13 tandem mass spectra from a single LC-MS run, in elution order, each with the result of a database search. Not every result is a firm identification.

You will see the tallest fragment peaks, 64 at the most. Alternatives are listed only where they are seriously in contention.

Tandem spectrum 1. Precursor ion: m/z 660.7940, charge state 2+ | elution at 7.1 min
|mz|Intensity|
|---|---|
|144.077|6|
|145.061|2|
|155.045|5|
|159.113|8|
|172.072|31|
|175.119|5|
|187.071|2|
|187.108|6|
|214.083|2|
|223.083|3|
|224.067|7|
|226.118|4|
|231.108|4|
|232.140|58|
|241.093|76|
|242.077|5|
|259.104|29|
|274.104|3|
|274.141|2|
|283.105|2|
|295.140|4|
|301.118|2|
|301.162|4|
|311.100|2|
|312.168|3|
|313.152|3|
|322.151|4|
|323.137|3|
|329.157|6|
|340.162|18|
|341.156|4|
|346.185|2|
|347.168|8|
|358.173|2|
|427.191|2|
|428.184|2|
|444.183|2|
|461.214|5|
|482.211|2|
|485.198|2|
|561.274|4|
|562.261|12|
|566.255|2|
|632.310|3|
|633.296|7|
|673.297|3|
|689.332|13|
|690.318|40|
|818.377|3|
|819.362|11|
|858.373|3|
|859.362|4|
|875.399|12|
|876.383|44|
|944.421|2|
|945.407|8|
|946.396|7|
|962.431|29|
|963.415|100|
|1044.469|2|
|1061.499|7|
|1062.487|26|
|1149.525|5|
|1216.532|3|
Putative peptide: NGSVSGEGATNN(deam)GR
Certainty: 95%
Precursor mass error: +2.5 ppm
Residues the ladder does not order: N1-G2
Fragment annotation: 175.119 y1, 232.140 y2, 347.168 y3, 461.214 y4, 562.261 y5, 633.296 y6, 690.318 y7, 819.362 y8, 876.383 y9, 963.415 y10, 482.211 y10^2+, 1062.487 y11, 1149.525 y12, 172.072 b2, 259.104 b3, 358.173 b4, 329.157 y3-H2O, 444.183 y4-NH3, 673.297 y7-NH3, 858.373 y9-H2O, 859.362 y9-NH3, 945.407 y10-H2O, 946.396 y10-NH3, 1044.469 y11-H2O, 566.255 y12-H2O^2+, 155.045 b2-NH3, 241.093 b3-H2O, 242.077 b3-NH3, 340.162 b4-H2O, 427.191 b5-H2O, 428.184 b5-NH3, 485.198 b6-NH3, 144.077 a2, 231.108 a3, 145.061 internal GS, 159.113 internal SV-CO, 187.071 internal GE, 187.108 internal SV, 274.104 internal SGE, 274.141 internal SVS

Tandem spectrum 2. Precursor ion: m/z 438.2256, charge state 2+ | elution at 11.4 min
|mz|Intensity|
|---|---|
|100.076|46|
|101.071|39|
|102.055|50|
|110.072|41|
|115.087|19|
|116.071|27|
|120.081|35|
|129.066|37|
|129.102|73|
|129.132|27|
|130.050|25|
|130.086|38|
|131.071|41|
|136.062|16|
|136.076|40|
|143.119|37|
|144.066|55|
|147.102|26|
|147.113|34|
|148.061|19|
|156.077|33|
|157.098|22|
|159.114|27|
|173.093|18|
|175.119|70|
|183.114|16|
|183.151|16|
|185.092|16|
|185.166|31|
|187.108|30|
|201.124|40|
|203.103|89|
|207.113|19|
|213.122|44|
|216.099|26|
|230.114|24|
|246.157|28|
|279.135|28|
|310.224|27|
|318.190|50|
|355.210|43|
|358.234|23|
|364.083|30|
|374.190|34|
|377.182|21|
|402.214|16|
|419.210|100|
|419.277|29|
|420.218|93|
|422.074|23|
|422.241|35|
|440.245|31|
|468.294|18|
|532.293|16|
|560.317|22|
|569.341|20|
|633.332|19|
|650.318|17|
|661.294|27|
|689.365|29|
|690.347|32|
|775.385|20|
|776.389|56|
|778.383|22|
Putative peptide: AGNTLPM(ox)R
Certainty: 35%
Fragment annotation: 175.119 y1, 419.210 y3, 532.293 y4, 633.332 y5, 374.190 y6^2+, 129.066 b2, 355.210 y3-CH4SO, 468.294 y4-CH4SO, 569.341 y5-CH4SO, 101.071 a2

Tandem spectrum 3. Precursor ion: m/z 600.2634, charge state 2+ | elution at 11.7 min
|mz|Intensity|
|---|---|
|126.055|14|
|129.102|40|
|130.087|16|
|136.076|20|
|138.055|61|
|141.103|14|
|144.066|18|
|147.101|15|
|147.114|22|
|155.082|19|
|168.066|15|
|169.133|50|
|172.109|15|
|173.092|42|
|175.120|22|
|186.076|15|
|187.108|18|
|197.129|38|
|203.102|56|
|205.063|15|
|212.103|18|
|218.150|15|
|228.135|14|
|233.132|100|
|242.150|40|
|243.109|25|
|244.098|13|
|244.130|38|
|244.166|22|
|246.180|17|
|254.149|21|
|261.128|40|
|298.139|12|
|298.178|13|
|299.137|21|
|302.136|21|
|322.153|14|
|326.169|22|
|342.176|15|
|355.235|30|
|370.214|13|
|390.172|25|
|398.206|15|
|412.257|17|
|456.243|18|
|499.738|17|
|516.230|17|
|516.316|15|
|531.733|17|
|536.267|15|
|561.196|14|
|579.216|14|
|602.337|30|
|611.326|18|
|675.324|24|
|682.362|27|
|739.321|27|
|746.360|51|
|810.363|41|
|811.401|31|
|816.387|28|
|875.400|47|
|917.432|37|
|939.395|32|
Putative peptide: M(ox)LEAGM(diox)NVMR
Certainty: 20%
Other possibilities: M(ox)LEAGMNVM(diox)R - 20%
Fragment annotation (best match): 175.120 y1, 739.321 y6, 810.363 y7, 939.395 y8, 261.128 b2, 390.172 b3, 197.129 b2-CH4SO, 233.132 a2

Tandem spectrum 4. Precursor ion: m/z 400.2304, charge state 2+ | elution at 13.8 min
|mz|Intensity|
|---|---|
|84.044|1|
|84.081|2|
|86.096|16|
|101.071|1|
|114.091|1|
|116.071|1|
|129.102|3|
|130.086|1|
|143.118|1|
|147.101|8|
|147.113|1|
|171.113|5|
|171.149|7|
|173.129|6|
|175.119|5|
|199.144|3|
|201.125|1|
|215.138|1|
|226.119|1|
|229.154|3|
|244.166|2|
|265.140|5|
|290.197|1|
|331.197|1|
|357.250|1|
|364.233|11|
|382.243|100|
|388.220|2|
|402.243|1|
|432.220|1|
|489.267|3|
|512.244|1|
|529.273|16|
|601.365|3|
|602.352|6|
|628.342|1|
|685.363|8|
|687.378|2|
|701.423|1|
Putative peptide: IGVPQER at M+1
Certainty: 99%
Residues the ladder does not order: Q5-E6
Fragment annotation: 175.119 y1, 432.220 y3, 529.273 y4, 265.140 y4^2+, 628.342 y5, 685.363 y6, 171.113 b2, 512.244 y4-NH3, 143.118 a2, 84.044 immonium E-H2O, 86.096 immonium L/I, 101.071 immonium Q

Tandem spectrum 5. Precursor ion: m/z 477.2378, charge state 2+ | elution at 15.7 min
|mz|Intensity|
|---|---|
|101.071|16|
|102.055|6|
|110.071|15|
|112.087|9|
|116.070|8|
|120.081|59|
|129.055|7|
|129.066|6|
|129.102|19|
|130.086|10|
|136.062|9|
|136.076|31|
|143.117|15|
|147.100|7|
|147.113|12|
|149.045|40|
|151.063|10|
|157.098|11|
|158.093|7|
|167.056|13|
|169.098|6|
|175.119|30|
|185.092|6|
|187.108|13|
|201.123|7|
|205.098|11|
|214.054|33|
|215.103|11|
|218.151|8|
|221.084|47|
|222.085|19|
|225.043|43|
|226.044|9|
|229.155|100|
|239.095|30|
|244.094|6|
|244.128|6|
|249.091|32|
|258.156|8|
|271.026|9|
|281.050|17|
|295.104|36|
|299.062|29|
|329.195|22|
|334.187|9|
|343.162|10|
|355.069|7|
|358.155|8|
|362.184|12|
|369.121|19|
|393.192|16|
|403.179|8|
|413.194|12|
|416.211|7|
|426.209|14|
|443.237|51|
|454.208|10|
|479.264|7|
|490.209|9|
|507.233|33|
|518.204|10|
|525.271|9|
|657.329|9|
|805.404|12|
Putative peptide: FGGSSLADAK at M+1
Certainty: 50%
Fragment annotation: 147.113 y1, 218.151 y2, 805.404 y9, 205.098 b2, 129.102 y1-H2O, 130.086 y1-NH3, 201.123 y2-NH3, 120.081 immonium F

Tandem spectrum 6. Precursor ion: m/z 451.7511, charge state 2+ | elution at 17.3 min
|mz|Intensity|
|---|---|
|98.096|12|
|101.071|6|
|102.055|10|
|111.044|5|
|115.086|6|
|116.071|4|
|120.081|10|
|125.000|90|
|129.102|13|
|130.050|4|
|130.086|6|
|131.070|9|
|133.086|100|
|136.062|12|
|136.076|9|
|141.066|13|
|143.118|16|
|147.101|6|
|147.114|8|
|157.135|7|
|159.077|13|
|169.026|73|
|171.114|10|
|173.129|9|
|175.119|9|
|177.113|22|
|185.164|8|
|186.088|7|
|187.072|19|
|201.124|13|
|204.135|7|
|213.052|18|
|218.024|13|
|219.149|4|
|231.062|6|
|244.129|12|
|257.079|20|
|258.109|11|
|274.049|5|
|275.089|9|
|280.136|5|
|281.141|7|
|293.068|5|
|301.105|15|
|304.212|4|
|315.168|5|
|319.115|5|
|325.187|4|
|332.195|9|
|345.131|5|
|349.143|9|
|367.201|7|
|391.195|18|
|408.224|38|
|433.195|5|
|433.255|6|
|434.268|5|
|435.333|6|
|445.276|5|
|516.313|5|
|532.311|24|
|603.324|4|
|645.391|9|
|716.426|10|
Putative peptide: ADALSLQGK
Certainty: 90%
Precursor mass error: +0.8 ppm
Termini: one end was not made by the enzyme
Residues the ladder does not order: A1-D2
Fragment annotation: 147.114 y1, 204.135 y2, 332.195 y3, 445.276 y4, 532.311 y5, 645.391 y6, 716.426 y7, 187.072 b2, 258.109 b3, 129.102 y1-H2O, 130.086 y1-NH3, 315.168 y3-NH3, 159.077 a2, 101.071 immonium Q

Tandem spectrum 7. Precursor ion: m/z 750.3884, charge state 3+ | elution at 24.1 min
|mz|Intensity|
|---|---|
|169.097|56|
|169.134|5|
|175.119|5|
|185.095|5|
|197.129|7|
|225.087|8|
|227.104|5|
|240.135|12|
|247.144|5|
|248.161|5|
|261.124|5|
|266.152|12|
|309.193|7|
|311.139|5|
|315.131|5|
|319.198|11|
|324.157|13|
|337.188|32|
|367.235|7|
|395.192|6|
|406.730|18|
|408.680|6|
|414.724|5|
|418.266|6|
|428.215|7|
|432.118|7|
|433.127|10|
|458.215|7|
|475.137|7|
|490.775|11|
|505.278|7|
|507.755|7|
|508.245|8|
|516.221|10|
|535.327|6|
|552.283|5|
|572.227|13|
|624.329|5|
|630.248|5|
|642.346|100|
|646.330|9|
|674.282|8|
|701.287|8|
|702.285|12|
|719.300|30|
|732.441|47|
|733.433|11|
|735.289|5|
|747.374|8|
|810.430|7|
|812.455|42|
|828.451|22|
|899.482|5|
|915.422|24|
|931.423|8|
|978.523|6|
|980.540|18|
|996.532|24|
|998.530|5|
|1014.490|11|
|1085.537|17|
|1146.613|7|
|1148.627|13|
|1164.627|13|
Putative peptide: FGQEDAAPVVAP(ox)APAPAPEVATK
Certainty: 15%
Other possibilities: FGQEDAAPVVAPAPAPAP(ox)EVATK - 10%; FGQEDAAPVVAPAPAP(ox)APEVATK - 10%
Fragment annotation (best match): 248.161 y2, 319.198 y3, 418.266 y4, 812.455 y8, 406.730 y8^2+, 980.540 y10, 490.775 y10^2+, 1164.627 y12, 719.300 b7, 915.422 b9, 1014.490 b10, 1085.537 b11, 1146.613 y12-H2O, 828.451 y18-NH3^2+, 630.248 b6-H2O, 701.287 b7-H2O, 240.135 internal AAP, 266.152 internal PAP, 315.131 internal GQE, 337.188 internal APAP, 367.235 internal APVV, 395.192 internal PAPE

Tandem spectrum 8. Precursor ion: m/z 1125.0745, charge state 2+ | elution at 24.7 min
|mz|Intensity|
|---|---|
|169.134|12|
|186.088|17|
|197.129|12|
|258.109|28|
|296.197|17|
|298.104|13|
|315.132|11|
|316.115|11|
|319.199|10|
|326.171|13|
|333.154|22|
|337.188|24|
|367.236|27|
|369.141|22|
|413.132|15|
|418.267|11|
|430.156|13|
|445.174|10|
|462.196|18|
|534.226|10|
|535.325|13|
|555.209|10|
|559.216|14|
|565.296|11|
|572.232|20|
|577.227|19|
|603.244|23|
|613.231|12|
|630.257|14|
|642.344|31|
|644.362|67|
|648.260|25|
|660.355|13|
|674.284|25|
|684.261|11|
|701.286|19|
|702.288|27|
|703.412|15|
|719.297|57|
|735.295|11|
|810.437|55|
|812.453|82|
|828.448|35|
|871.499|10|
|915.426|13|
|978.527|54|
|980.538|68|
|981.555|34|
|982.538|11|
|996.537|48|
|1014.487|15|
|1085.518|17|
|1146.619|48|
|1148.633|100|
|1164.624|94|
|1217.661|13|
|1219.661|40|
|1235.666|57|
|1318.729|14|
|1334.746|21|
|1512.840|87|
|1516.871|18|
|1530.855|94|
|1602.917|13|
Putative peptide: FGQEDAAPVVAPAP(ox)APAPEVATK
Certainty: 40%
Other possibilities: FGQEDAAPVVAP(ox)APAPAPEVATK - 25%; FGQEDAAPVVAPAPAP(ox)APEVATK - 10%
Fragment annotation (best match): 319.199 y3, 418.267 y4, 644.362 y6, 812.453 y8, 996.537 y10, 1164.624 y12, 1235.666 y13, 1334.746 y14, 1530.855 y16, 333.154 b3, 462.196 b4, 577.227 b5, 648.260 b6, 719.297 b7, 915.426 b9, 1014.487 b10, 1085.518 b11, 978.527 y10-H2O, 1146.619 y12-H2O, 1217.661 y13-H2O, 1512.840 y16-H2O, 828.448 y18-NH3^2+, 445.174 b4-NH3, 559.216 b5-H2O, 630.257 b6-H2O, 701.286 b7-H2O, 169.134 internal PV-CO, 186.088 internal GQ, 197.129 internal PV, 258.109 internal QE, 296.197 internal PVV, 298.104 internal EDA-H2O, 315.132 internal GQE, 316.115 internal EDA, 326.171 internal PEV, 337.188 internal APAP, 367.236 internal APVV, 430.156 internal GQED, 535.325 internal PVVAPA, 565.296 internal PAPEVA

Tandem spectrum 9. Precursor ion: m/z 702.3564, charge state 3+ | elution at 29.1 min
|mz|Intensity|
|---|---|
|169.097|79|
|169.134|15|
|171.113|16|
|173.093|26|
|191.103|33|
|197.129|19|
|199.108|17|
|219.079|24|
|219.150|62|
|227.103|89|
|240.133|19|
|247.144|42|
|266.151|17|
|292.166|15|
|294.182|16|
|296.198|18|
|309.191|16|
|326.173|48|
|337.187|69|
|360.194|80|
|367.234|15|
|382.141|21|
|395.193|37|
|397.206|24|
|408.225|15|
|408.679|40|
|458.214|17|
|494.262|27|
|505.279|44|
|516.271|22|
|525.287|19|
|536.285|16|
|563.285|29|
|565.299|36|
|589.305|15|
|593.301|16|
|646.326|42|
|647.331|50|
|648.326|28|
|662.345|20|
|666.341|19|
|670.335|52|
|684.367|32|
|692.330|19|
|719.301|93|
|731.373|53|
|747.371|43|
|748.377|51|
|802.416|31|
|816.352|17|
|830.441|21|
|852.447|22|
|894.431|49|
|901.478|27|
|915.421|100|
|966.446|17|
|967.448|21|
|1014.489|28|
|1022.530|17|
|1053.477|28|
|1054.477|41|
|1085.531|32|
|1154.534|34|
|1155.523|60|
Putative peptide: FGQEDAAPVVAPAPAPAPEVAT
Certainty: 90%
Precursor mass error: -0.1 ppm
Termini: one end was not made by the enzyme
Residues the ladder does not order: F1-A7, P12-A13, P14-A15, P16-A17, P18-V20, A21-T22
Fragment annotation: 191.103 y2, 516.271 y5, 684.367 y7, 852.447 y9, 719.301 b7, 816.352 b8, 915.421 b9, 1014.489 b10, 1085.531 b11, 173.093 y2-H2O, 666.341 y7-H2O

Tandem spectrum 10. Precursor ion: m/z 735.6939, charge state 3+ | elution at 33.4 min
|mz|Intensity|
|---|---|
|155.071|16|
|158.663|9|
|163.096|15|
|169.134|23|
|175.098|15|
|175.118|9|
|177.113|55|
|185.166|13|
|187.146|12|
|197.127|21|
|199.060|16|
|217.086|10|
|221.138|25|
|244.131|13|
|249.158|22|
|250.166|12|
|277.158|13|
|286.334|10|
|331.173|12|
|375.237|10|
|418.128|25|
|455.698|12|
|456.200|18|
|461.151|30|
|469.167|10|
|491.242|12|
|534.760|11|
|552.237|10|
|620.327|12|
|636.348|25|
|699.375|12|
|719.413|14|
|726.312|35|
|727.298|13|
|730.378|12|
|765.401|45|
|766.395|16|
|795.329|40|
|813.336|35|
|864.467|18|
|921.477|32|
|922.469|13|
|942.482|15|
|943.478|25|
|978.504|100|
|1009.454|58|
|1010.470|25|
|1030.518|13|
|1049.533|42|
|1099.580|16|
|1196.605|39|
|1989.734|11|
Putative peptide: SEHDTGVSPVFAGGVEW(kyn)AVTR
Certainty: 85%
Precursor mass error: +4.6 ppm
Residues the ladder does not order: S1-E2, H3-D4, T5-V7, W17-A18, V19-T20
Fragment annotation: 175.118 y1, 375.237 y3, 636.348 y5, 765.401 y6, 864.467 y7, 921.477 y8, 978.504 y9, 1049.533 y10, 1196.605 y11, 217.086 b2, 469.167 b4, 726.312 b7, 813.336 b8, 455.698 b9^2+, 1009.454 b10, 795.329 b8-H2O, 169.134 internal PV-CO, 197.127 internal PV, 244.131 internal GVS

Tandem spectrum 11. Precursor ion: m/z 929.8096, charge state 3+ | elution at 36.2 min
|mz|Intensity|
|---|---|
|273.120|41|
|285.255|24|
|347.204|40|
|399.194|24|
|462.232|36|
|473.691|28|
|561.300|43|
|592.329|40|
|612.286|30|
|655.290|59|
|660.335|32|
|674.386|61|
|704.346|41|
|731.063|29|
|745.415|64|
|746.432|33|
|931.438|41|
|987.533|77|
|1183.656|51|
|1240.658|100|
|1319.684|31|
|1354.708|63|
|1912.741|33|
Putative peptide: GNTYLTAAEQAQALNGPVNQAIVDTAR at M+1
Certainty: 90%
Residues the ladder does not order: G1-T3, Y4-L14, P17-V18, N19-Q20, T25-R27
Fragment annotation: 347.204 y3, 462.232 y4, 561.300 y5, 674.386 y6, 745.415 y7, 987.533 y9, 1183.656 y11, 592.329 y11^2+, 1240.658 y12, 1354.708 y13, 273.120 b3

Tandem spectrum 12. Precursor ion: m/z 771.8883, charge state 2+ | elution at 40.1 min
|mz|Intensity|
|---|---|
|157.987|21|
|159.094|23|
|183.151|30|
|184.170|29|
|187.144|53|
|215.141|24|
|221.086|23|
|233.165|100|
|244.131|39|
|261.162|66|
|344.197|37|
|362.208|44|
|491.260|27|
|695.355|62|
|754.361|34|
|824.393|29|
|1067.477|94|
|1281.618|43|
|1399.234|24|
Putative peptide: LFTIDQEFGGWTK at M+1
Certainty: 99%
Residues the ladder does not order: L1-F2, D5-Q6, F8-G9, G10-K13
Fragment annotation: 491.260 y4, 695.355 y6, 824.393 y7, 1067.477 y9, 1281.618 y11, 261.162 b2, 362.208 b3, 344.197 b3-H2O, 233.165 a2, 159.094 immonium W

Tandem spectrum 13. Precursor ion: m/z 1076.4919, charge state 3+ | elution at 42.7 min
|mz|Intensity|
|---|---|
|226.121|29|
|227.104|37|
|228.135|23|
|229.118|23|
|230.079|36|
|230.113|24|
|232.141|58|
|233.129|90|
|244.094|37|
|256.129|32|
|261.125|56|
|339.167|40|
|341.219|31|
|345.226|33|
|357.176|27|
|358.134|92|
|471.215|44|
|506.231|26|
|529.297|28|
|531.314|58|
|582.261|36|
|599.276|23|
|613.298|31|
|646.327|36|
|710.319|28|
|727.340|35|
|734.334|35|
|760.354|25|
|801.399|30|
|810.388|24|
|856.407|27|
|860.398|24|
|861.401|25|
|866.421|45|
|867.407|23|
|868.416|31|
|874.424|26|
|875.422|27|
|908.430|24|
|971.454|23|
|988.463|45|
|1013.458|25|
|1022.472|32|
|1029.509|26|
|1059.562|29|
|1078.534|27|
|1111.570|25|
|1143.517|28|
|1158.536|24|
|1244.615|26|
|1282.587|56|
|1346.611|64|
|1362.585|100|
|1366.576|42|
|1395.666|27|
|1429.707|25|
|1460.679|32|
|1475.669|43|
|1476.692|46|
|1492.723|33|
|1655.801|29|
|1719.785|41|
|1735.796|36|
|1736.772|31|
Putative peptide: NDQLGAGAFGGYQVNPYLGFEM(diox)GYDWLGR
Certainty: 90%
Precursor mass error: +2.6 ppm
Residues the ladder does not order: N1-D2, G5-A6, G7-A8, F9-G11, Y12-N15, P16-Y17, G19-M22, G23-Y24, G28-R29
Fragment annotation: 232.141 y2, 345.226 y3, 531.314 y4, 646.327 y5, 866.421 y7, 1362.585 y11, 1475.669 y12, 1735.796 y14, 230.079 b2, 358.134 b3, 471.215 b4, 599.276 b6, 727.340 b8, 988.463 b11, 506.231 y8-H2O^2+, 582.261 b6-NH3, 710.319 b8-NH3, 856.407 b9-H2O, 357.176 internal DQL

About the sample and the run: Proteolysis was carried out with trypsin. Recorded with HCD fragmentation (instrument: Orbitrap Exploris 240).